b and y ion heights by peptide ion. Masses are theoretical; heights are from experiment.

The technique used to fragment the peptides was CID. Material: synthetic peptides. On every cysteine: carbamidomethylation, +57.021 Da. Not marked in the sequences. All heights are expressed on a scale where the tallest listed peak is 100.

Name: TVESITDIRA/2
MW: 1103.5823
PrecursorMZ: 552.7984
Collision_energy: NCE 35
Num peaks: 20
201.123 21 b2
246.156 11 y2
288.161 1 y5²⁺
330.166 10 b3
344.703 2 y6²⁺
359.240 23 y3
388.219 1 y7²⁺
417.198 9 b4
452.740 18 y8²⁺
474.267 28 y4
502.275 11 y9²⁺
508.275 52 b9²⁺
530.282 49 b5
575.315 86 y5
631.330 8 b6
688.399 15 y6
746.357 12 b7
775.431 34 y7
859.441 7 b8
904.473 100 y8

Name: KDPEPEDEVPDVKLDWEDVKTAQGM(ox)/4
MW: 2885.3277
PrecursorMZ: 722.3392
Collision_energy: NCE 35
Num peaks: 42
223.075 2 y2
351.133 1 y3
433.208 1 y8²⁺
470.225 8 b4
493.572 1 b13³⁺
497.729 2 y9²⁺
520.233 30 b9²⁺
523.218 3 y5
590.769 3 y10²⁺
616.633 48 y16³⁺
626.272 1 b11²⁺
631.635 2 b16³⁺
648.282 5 y11²⁺
649.656 4 y17³⁺
651.313 8 y6
674.649 2 b17³⁺
692.670 1 y18³⁺
696.320 3 b6
704.824 8 y12²⁺
746.015 2 b19³⁺
750.381 2 y7
788.713 4 b20³⁺
796.396 2 b14²⁺
811.347 3 b7
818.406 3 y14²⁺
822.395 2 b21³⁺
846.075 11 b22³⁺
853.910 4 b15²⁺
865.408 5 y8
875.919 2 y15²⁺
881.743 1 y23³⁺
888.761 40 b23³⁺
907.768 8 b24³⁺
920.085 3 y24³⁺
924.446 100 y16²⁺
940.389 16 b8
946.949 3 b16²⁺
973.980 1 y17²⁺
1011.471 3 b17²⁺
1039.458 18 b9
1068.984 8 b18²⁺
1118.518 12 b19²⁺

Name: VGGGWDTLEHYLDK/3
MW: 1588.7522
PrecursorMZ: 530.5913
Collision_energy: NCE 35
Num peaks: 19
157.097 3 b2
214.119 1 b3
338.177 2 y5²⁺
375.224 1 y3
457.219 2 b5
459.240 2 y7²⁺
509.764 4 y8²⁺
538.287 2 y4
567.277 6 y9²⁺
572.246 3 b6
660.317 8 y10²⁺
673.294 2 b7
675.346 3 y5
688.828 7 y11²⁺
717.338 100 y12²⁺
722.331 4 b13²⁺
745.849 99 y13²⁺
804.389 3 y6
1018.520 1 y8

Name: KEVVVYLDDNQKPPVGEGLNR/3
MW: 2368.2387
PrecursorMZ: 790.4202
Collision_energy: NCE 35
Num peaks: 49
258.145 3 b2
289.162 2 y2
323.169 1 y6²⁺
357.213 9 b3
359.710 4 b6²⁺
402.246 1 y3
416.252 3 b7²⁺
421.230 4 y8²⁺
456.282 12 b4
459.267 8 y4
469.756 45 y9²⁺
473.766 3 b8²⁺
533.804 4 y10²⁺
555.350 21 b5
588.310 5 y5
597.833 7 y11²⁺
645.331 15 y6
652.330 3 b11²⁺
654.855 23 y12²⁺
712.368 21 y13²⁺
716.378 14 b12²⁺
718.413 13 b6
744.400 10 y7
764.904 14 b13²⁺
769.882 20 y14²⁺
813.430 3 b14²⁺
826.424 17 y15²⁺
831.497 12 b7
841.453 14 y8
862.965 4 b15²⁺
891.475 7 b16²⁺
907.955 47 y16²⁺
938.505 100 y9
946.524 11 b8
955.997 9 b17²⁺
957.489 38 y17²⁺
984.507 5 b18²⁺
1007.024 32 y18²⁺
1041.049 3 b19²⁺
1056.558 46 y19²⁺
1061.551 8 b9
1066.600 4 y10
1098.071 3 b20²⁺
1121.079 73 y20²⁺
1175.594 7 b10
1194.659 1 y11
1303.653 12 b11
1308.702 2 y12
1431.748 10 b12

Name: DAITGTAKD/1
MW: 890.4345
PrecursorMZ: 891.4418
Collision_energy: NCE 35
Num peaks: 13
262.140 3 y2
300.155 3 b3
333.177 7 y3
401.203 6 b4
434.225 9 y4
458.225 1 b5
491.246 33 y5
559.272 20 b6
592.294 62 y6
630.309 33 b7
705.378 50 y7
758.404 28 b8
776.415 100 y8